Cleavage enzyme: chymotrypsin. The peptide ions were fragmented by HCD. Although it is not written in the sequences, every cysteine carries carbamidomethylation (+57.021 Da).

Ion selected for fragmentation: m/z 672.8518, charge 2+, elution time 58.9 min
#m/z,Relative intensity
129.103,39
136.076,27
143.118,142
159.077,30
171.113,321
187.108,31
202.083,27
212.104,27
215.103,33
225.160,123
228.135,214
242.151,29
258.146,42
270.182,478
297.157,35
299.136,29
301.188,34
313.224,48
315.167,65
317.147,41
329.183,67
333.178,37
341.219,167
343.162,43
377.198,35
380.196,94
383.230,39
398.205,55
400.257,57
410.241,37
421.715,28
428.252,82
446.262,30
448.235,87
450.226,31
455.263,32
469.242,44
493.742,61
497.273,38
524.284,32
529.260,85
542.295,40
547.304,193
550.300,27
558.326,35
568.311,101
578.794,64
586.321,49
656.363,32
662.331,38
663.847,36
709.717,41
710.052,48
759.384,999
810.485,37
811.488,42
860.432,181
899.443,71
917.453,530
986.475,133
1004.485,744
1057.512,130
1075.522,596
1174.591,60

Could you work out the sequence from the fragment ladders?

The precursor is at m/z 672.8518, its charge is 2+, and its neutral mass is 1343.689 Da.

y ions: C-terminus first, starting mass water plus a proton (19.018):
y(n) 377.198: +358.180 = a gap (residues unknown)
y(n) 448.235: +71.037 = A
y(n) 547.304: +99.069 = V
y(n) 662.331: +115.027 = D
y(n) 759.384: +97.053 = P
y(n) 860.432: +101.048 = T
y(n) 917.453: +57.021 = G
y(n) 1004.485: +87.032 = S
y(n) 1075.522: +71.037 = A
y(n) 1174.591: +99.069 = V
Between the last y ion and the whole peptide (MH+): 170.11 = a gap (could be A + V, or G + L/I, in either order)

Take a proton (1.007) as the start and read the b series from the N-terminus:
b2 171.113: +170.106 = a gap (could be A + V, or G + L/I, in either order)
b3 270.182: +99.069 = V
b4 341.219: +71.037 = A
b5 428.252: +87.033 = S
b7 586.321: +158.069 = a gap (could be A + S, or G + T, in either order)

From these steps alone: <170.106>VASGTPDVA<358.180>.

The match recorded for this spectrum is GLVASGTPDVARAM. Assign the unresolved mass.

GL weighs 170.106, for the gap of 170.106.
RAM weighs 358.179, for the gap of 358.180.
Total: 1343.687 Da calculated, 1343.689 Da from the precursor.

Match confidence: 99%
Fragment matches:
143.118,a2+
159.077,int(AS)
171.113,b2+
187.108,int(DV-CO)
215.103,int(DV)
258.146,int(VAS)
270.182,b3+
313.224,a4+
315.167,int(VASG)
317.147,int(ASGT)
341.219,b4+
343.162,int(SGTP)
377.198,y3+
380.196,y7++
400.257,a5+
410.241,b5-H2O+
421.715,y8-H2O++
428.252,b5+
448.235,y4+
450.226,y9-H2O++
493.742,y10-H2O++
529.260,y11-H2O++
547.304,y5+
558.326,a7+
568.311,b7-H2O+
578.794,y12-H2O++
586.321,b7+
662.331,y6+
663.847,p-H2O++
759.384,y7+
860.432,y8+
899.443,y9-H2O+
917.453,y9+
986.475,y10-H2O+
1004.485,y10+
1057.512,y11-H2O+
1075.522,y11+
1174.591,y12+